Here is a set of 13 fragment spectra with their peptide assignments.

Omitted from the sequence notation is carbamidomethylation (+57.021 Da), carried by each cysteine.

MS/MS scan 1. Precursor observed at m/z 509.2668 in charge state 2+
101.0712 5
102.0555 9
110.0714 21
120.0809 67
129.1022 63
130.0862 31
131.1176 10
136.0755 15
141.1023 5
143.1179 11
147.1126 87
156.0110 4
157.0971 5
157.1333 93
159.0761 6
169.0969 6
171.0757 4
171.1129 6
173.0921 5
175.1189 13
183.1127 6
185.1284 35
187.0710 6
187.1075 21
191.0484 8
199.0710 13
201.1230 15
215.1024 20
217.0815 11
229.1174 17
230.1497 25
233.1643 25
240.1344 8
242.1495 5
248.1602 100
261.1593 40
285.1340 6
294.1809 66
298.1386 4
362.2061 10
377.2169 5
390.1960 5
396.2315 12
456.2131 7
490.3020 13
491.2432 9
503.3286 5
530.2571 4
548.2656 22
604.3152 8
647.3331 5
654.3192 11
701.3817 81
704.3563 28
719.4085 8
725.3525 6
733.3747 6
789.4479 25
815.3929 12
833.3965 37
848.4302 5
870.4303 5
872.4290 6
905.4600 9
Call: AIEGVGTNEK (prob. 99%)
Identified fragments: Imm-E = 102.0555; y1-H2O+ = 129.1022; y1-NH3+ = 130.0862; y1+ = 147.1126; a2+ = 157.1333; b2+ = 185.1284; y3+ = 390.1960; y4+ = 491.2432; y5-H2O+ = 530.2571; y5+ = 548.2656; y6+ = 647.3331; y7+ = 704.3563; b8-NH3+ = 725.3525; y8-H2O+ = 815.3929; y8+ = 833.3965

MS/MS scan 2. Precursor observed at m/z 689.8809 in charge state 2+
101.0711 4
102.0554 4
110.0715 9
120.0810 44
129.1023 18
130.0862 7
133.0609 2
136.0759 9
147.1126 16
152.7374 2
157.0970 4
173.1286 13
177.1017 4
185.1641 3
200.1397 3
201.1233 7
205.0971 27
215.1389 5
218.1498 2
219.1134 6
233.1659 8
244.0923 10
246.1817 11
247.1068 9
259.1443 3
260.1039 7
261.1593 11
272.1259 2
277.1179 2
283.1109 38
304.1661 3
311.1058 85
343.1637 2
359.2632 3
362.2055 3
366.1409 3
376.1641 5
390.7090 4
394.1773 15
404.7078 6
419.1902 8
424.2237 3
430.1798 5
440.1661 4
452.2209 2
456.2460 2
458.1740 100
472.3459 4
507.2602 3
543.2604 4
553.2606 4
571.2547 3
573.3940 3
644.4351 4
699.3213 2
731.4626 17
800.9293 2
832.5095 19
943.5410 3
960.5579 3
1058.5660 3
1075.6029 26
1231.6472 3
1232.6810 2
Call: FGVDQTSATLIVK (prob. 99%)
Identified fragments: Imm-Q = 101.0711; Imm-F = 120.0810; y1-H2O+ = 129.1023; y1-NH3+ = 130.0862; y1+ = 147.1126; a2+ = 177.1017; b2+ = 205.0971; y2+ = 246.1817; b3+ = 304.1661; y3+ = 359.2632; b4+ = 419.1902; y4+ = 472.3459; y5+ = 573.3940; y6+ = 644.4351; y7+ = 731.4626; y8+ = 832.5095; y9-NH3+ = 943.5410; y9+ = 960.5579; y10-NH3+ = 1058.5660; y10+ = 1075.6029

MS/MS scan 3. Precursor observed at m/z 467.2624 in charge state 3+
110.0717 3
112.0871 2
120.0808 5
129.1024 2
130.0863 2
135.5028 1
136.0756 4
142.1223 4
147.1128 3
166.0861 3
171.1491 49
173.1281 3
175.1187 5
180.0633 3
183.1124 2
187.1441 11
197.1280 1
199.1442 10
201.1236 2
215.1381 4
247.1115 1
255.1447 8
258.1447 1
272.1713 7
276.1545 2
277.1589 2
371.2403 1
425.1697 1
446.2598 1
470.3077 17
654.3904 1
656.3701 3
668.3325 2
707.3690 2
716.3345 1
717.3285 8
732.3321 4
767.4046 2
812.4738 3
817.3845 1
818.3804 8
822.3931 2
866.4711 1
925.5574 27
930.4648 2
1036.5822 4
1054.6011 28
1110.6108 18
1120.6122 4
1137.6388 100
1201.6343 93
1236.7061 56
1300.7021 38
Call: VVM(ox)ELRADVVPR (prob. 99%)
Identified fragments: Imm-R-NH3 = 112.0871; a2+ = 171.1491; y1+ = 175.1187; int(VP) = 197.1280; b2+ = 199.1442; int(VM(ox)) = 247.1115; y2-NH3+ = 255.1447; y2+ = 272.1713; y3+ = 371.2403; y4+ = 470.3077; y6+ = 656.3701; y7+ = 812.4738; b8-CH4SO+ = 866.4711; y8+ = 925.5574; b8+ = 930.4648; y9-H2O+ = 1036.5822; y9+ = 1054.6011; y10-CH4SO+ = 1137.6388; y10+ = 1201.6343; y11-CH4SO+ = 1236.7061; y11+ = 1300.7021

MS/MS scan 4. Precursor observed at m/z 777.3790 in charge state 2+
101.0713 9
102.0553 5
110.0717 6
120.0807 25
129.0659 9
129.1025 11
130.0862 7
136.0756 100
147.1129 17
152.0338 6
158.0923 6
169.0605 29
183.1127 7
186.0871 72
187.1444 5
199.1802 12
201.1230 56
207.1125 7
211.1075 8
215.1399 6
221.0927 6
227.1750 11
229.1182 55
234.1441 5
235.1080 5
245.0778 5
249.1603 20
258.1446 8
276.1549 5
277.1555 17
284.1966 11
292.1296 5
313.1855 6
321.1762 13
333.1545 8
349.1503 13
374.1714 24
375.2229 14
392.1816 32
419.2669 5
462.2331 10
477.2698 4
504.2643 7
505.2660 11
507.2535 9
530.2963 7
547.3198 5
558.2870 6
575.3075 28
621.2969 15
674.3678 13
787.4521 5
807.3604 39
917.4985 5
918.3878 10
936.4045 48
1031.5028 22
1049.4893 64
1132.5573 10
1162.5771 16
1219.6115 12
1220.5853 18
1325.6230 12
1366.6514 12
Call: EVYLLEGENWSSK (prob. 99%)
Identified fragments: a1+ = 102.0553; y1-H2O+ = 129.1025; y1-NH3+ = 130.0862; Imm-Y = 136.0756; y1+ = 147.1129; int(LL-CO) = 199.1802; a2+ = 201.1230; b2-H2O+ = 211.1075; int(LL) = 227.1750; b2+ = 229.1182; y2+ = 234.1441; int(YL-CO) = 249.1603; int(YL) = 277.1555; y3+ = 321.1762; b3-H2O+ = 374.1714; b3+ = 392.1816; a4+ = 477.2698; b4+ = 505.2660; y4+ = 507.2535; y5+ = 621.2969; y7+ = 807.3604; y8-H2O+ = 918.3878; y8+ = 936.4045; y9+ = 1049.4893; y10+ = 1162.5771; y11+ = 1325.6230

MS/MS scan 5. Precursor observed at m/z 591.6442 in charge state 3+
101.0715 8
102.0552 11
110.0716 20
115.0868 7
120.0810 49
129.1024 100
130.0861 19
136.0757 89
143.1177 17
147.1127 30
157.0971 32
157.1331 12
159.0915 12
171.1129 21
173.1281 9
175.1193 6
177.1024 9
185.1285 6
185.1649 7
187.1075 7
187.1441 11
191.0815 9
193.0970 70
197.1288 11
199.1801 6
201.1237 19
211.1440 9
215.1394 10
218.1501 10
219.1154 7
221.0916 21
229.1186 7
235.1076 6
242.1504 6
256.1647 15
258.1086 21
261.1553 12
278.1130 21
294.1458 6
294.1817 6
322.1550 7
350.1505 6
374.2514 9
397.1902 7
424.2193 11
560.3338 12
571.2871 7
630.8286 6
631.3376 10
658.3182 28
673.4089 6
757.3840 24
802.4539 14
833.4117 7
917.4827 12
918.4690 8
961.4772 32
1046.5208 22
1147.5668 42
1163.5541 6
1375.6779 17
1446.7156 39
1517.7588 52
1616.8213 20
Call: GVVAADLTEDELWRAK (prob. 99%)
Identified fragments: Imm-E = 102.0552; a2+ = 129.1024; y1-NH3+ = 130.0861; int(VA-CO) = 143.1177; y1+ = 147.1127; b2+ = 157.0971; Imm-W = 159.0915; int(VA) = 171.1129; int(LT-CO) = 187.1441; int(LT-H2O) = 197.1288; y2-NH3+ = 201.1237; int(LT) = 215.1394; y2+ = 218.1501; int(DL) = 229.1186; int(VAA) = 242.1504; b3+ = 256.1647; int(AAD) = 258.1086; y3+ = 374.2514; y4+ = 560.3338; y10++ = 630.8286; y5+ = 673.4089; y6+ = 802.4539; y7+ = 917.4827; y8+ = 1046.5208; y9+ = 1147.5668; y11+ = 1375.6779; y12+ = 1446.7156; y13+ = 1517.7588; y14+ = 1616.8213

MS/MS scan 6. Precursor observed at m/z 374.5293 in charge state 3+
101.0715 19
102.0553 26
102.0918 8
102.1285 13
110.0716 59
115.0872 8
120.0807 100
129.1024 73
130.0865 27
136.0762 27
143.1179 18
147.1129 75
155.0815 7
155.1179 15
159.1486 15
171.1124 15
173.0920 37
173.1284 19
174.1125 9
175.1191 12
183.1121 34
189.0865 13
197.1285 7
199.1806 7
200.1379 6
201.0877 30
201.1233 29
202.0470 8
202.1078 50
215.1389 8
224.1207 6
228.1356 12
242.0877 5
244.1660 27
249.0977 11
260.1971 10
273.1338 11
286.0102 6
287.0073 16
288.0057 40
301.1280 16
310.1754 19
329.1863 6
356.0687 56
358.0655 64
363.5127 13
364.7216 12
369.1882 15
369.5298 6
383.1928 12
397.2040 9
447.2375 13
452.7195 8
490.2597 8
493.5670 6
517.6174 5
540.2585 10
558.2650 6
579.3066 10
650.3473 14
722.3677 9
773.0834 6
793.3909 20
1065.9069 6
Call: KAEAFQHYK (prob. 99%)
Identified fragments: Imm-Q = 101.0715; Imm-E = 102.0553; Imm-H = 110.0716; Imm-F = 120.0807; y1-H2O+ = 129.1024; y1-NH3+ = 130.0865; Imm-Y = 136.0762; y1+ = 147.1129; b2-NH3+ = 183.1121; b2+ = 200.1379; y3++ = 224.1207; y2+ = 310.1754; b3+ = 329.1863; b4-NH3+ = 383.1928; y6++ = 397.2040; y3+ = 447.2375; y7-H2O++ = 452.7195; y4-NH3+ = 558.2650; y5+ = 722.3677; y6+ = 793.3909

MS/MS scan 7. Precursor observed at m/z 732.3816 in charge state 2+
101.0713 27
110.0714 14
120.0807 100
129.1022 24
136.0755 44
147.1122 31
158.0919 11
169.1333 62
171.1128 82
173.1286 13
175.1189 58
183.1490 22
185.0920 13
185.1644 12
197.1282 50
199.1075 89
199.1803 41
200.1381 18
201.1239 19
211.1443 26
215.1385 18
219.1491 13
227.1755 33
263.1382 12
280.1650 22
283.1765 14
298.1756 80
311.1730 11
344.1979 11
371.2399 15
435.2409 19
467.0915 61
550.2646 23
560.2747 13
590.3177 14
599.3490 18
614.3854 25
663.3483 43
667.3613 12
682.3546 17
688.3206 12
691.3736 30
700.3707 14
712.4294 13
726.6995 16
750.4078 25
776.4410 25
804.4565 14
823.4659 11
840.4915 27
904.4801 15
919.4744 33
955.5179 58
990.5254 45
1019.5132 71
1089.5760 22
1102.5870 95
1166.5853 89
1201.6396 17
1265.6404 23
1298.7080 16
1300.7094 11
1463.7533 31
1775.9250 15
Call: TPVFDQIIDM(ox)LR (prob. 99%)
Identified fragments: Imm-Q = 101.0713; Imm-F = 120.0807; y1-NH3+ = 158.0919; a2+ = 171.1128; y1+ = 175.1189; b2+ = 199.1075; b3-H2O+ = 280.1650; b3+ = 298.1756; int(PVF) = 344.1979; y3-CH4SO+ = 371.2399; y3+ = 435.2409; y4+ = 550.2646; b5+ = 560.2747; y5-CH4SO+ = 599.3490; y5+ = 663.3483; b6+ = 688.3206; y6-CH4SO+ = 712.4294; y6+ = 776.4410; y7-CH4SO+ = 840.4915; y7+ = 904.4801; y8-CH4SO+ = 955.5179; y8+ = 1019.5132; y9-CH4SO+ = 1102.5870; y9+ = 1166.5853; y10+ = 1265.6404; y11-CH4SO+ = 1298.7080; prec+ = 1463.7533

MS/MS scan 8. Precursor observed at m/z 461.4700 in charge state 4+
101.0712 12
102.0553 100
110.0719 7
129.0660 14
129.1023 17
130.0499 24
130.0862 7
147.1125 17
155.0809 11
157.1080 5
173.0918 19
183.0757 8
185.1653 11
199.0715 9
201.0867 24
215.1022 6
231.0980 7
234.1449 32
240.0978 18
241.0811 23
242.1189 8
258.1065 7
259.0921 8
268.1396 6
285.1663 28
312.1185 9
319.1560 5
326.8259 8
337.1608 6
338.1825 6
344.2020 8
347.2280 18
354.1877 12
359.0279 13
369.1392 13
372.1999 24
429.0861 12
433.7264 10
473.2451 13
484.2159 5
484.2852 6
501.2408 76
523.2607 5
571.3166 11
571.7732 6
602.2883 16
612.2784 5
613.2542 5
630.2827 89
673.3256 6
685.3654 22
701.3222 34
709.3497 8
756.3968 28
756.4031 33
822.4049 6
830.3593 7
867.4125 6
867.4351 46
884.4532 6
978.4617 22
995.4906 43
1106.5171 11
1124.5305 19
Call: RQSEEAEEQANSHLSK (prob. 99%)
Identified fragments: Imm-Q = 101.0712; Imm-E = 102.0553; Imm-H = 110.0719; y1-H2O+ = 129.1023; y1-NH3+ = 130.0862; y1+ = 147.1125; int(EA-CO) = 173.0918; int(EA-H2O) = 183.0757; int(EA) = 201.0867; int(EE-CO) = 231.0980; y2+ = 234.1449; int(EQ-H2O) = 240.0978; int(EE-H2O) = 241.0811; b4-H2O++ = 242.1189; int(EQ) = 258.1065; int(EE) = 259.0921; b2-NH3+ = 268.1396; b2+ = 285.1663; int(SHL) = 338.1825; a3+ = 344.2020; y3+ = 347.2280; b3-H2O+ = 354.1877; b3+ = 372.1999; y8-H2O++ = 433.7264; a4+ = 473.2451; b4-NH3+ = 484.2159; y4+ = 484.2852; b4+ = 501.2408; y5+ = 571.3166; y10++ = 571.7732; a5+ = 602.2883; b5-H2O+ = 612.2784; b5-NH3+ = 613.2542; b5+ = 630.2827; a6+ = 673.3256; y6+ = 685.3654; b6+ = 701.3222; y7+ = 756.3968; b7+ = 830.3593; y8-NH3+ = 867.4351; y8+ = 884.4532; y9-H2O+ = 995.4906; y10-H2O+ = 1124.5305

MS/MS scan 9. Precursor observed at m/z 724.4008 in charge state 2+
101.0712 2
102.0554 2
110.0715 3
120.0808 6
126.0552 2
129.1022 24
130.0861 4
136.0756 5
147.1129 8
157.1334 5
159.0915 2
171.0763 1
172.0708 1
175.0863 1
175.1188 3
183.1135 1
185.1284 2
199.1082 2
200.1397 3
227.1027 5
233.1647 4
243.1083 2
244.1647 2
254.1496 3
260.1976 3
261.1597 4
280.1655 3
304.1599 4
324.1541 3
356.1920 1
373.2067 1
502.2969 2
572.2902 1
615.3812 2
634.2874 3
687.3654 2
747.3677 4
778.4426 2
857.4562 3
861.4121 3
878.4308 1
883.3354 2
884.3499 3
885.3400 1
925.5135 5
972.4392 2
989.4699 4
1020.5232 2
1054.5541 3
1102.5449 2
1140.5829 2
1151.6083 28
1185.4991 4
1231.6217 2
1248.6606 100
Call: AKPPEFYINQIK (prob. 99%)
Identified fragments: Imm-Q = 101.0712; Imm-E = 102.0554; Imm-F = 120.0808; y1-H2O+ = 129.1022; y1-NH3+ = 130.0861; Imm-Y = 136.0756; y1+ = 147.1129; b2-NH3+ = 183.1135; int(PE-CO) = 199.1082; b2+ = 200.1397; int(PE) = 227.1027; int(NQ) = 243.1083; y2+ = 260.1976; b3-NH3+ = 280.1655; int(PPE) = 324.1541; int(INQ) = 356.1920; y4+ = 502.2969; y5+ = 615.3812; int(PPEFY) = 634.2874; int(PPEFYI) = 747.3677; y6+ = 778.4426; y7+ = 925.5135; y8+ = 1054.5541; y9+ = 1151.6083; y10+ = 1248.6606

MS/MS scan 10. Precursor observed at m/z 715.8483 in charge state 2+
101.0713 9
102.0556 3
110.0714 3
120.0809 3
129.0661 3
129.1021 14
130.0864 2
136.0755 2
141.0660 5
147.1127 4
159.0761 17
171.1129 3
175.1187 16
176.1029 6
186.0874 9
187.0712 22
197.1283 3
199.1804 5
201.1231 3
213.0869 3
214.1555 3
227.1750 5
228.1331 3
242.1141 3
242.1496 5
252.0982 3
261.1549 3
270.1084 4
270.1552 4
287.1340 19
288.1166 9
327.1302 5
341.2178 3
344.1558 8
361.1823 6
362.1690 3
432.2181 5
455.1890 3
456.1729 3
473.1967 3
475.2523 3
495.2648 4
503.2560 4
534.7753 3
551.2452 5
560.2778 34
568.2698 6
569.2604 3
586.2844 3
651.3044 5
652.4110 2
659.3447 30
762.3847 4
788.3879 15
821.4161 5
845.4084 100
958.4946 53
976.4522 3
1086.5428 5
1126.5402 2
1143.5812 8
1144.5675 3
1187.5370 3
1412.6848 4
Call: GETGQLGEVGAAGER (prob. 99%)
Identified fragments: Imm-Q = 101.0713; Imm-E = 102.0556; int(GA) = 129.0661; a2+ = 159.0761; int(LG) = 171.1129; y1+ = 175.1187; int(GQ) = 186.0874; b2+ = 187.0712; int(QL-CO) = 214.1555; int(VGA) = 228.1331; int(QL) = 242.1496; b3-H2O+ = 270.1084; y2-NH3+ = 287.1340; b3+ = 288.1166; b4-H2O+ = 327.1302; y3-NH3+ = 344.1558; y3+ = 361.1823; y4+ = 432.2181; b5-H2O+ = 455.1890; b5-NH3+ = 456.1729; b5+ = 473.1967; y5+ = 503.2560; y11-H2O++ = 534.7753; y6+ = 560.2778; b6-H2O+ = 568.2698; b6-NH3+ = 569.2604; b6+ = 586.2844; y7+ = 659.3447; y8+ = 788.3879; y9+ = 845.4084; y10+ = 958.4946; y11+ = 1086.5428; y12-NH3+ = 1126.5402; y12+ = 1143.5812

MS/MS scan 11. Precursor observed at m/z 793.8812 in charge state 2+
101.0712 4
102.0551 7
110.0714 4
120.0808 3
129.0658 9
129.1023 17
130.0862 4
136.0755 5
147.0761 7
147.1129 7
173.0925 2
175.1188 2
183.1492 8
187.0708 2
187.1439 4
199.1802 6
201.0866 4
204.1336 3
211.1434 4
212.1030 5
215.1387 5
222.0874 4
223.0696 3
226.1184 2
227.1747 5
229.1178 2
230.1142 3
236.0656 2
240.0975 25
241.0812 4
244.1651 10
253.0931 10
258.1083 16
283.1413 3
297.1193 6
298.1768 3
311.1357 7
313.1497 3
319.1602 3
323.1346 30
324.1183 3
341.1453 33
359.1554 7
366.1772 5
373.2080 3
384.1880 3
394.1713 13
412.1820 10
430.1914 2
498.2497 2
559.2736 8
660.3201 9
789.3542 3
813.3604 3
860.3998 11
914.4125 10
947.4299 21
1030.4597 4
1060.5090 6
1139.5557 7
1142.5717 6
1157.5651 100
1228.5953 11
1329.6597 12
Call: EQTAPLSAEGEETPK (prob. 99%)
Identified fragments: Imm-Q = 101.0712; a1+ = 102.0551; y1-H2O+ = 129.1023; y1-NH3+ = 130.0862; y1+ = 147.1129; int(TA) = 173.0925; int(PL-CO) = 183.1492; int(EG) = 187.0708; int(AE) = 201.0866; int(PL) = 211.1434; a2+ = 230.1142; b2-H2O+ = 240.0975; b2-NH3+ = 241.0812; y2+ = 244.1651; b2+ = 258.1083; int(PLS) = 298.1768; b3-H2O+ = 341.1453; b3+ = 359.1554; b4-H2O+ = 412.1820; b4+ = 430.1914; y6+ = 660.3201; y7+ = 789.3542; y8+ = 860.3998; y9+ = 947.4299; y10+ = 1060.5090; y11-H2O+ = 1139.5557; y11+ = 1157.5651; y12+ = 1228.5953; y13+ = 1329.6597

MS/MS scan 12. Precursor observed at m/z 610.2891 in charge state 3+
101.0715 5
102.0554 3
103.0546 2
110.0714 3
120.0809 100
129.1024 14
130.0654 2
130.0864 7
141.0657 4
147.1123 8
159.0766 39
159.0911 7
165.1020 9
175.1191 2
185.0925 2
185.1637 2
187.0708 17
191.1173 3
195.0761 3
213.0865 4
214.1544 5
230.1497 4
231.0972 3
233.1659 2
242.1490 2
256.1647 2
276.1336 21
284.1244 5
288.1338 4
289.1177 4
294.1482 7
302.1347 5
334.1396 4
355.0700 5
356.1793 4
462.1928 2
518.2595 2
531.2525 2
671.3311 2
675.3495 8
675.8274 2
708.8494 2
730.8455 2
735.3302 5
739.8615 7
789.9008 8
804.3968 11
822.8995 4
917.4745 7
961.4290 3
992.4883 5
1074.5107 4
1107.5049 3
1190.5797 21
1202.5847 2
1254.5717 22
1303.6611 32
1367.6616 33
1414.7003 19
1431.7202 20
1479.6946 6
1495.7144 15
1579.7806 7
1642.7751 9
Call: DAFQLFDRTPTNEM(ox)K (prob. 99%)
Identified fragments: Imm-Q = 101.0715; Imm-E = 102.0554; Imm-F = 120.0809; y1-H2O+ = 129.1024; y1-NH3+ = 130.0864; y1+ = 147.1123; a2+ = 159.0766; b2+ = 187.0708; int(QL-CO) = 214.1544; y2-CH4SO+ = 230.1497; int(QL) = 242.1490; int(FQ) = 276.1336; y2+ = 294.1482; b3+ = 334.1396; b4+ = 462.1928; y6-CH4SO+ = 671.3311; y11-NH3++ = 675.8274; y6+ = 735.3302; y8+ = 992.4883; y9+ = 1107.5049; y10-CH4SO+ = 1190.5797; y10+ = 1254.5717; y11-CH4SO+ = 1303.6611; y11+ = 1367.6616; y12-CH4SO+ = 1431.7202; y12+ = 1495.7144; y13+ = 1642.7751

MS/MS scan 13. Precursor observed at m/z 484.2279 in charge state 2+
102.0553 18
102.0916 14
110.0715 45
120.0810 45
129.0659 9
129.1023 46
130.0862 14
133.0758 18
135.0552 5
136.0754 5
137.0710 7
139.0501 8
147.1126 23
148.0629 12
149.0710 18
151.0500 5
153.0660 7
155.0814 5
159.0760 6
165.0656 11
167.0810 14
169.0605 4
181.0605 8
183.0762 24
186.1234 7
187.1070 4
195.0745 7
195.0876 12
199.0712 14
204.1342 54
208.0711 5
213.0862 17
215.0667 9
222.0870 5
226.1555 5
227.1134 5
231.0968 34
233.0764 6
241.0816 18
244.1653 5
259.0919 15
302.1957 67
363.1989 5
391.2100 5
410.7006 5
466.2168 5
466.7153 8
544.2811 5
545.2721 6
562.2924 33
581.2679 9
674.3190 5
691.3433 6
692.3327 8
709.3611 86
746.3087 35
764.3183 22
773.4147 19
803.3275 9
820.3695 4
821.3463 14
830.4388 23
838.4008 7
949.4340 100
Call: EEFSRDGK (prob. 99%)
Identified fragments: a1+ = 102.0553; Imm-F = 120.0810; y1-H2O+ = 129.1023; y1-NH3+ = 130.0862; y1+ = 147.1126; y2-H2O+ = 186.1234; y2-NH3+ = 187.1070; y2+ = 204.1342; a2+ = 231.0968; b2-H2O+ = 241.0816; b2+ = 259.0919; int(FSR) = 391.2100; y7-H2O++ = 410.7006; y5-H2O+ = 544.2811; y5-NH3+ = 545.2721; y5+ = 562.2924; y6-NH3+ = 692.3327; y6+ = 709.3611; b6-H2O+ = 746.3087; b6+ = 764.3183; b7-H2O+ = 803.3275; b7+ = 821.3463; y7+ = 838.4008

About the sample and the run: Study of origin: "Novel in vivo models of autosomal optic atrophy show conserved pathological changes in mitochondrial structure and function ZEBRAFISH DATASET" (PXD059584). The sample comes from Danio rerio. The proteins underwent trypsin digestion. Measured on Q Exactive. These are deconvoluted peaks, so an ion of higher charge, the precursor included, can appear at its 1+ m/z.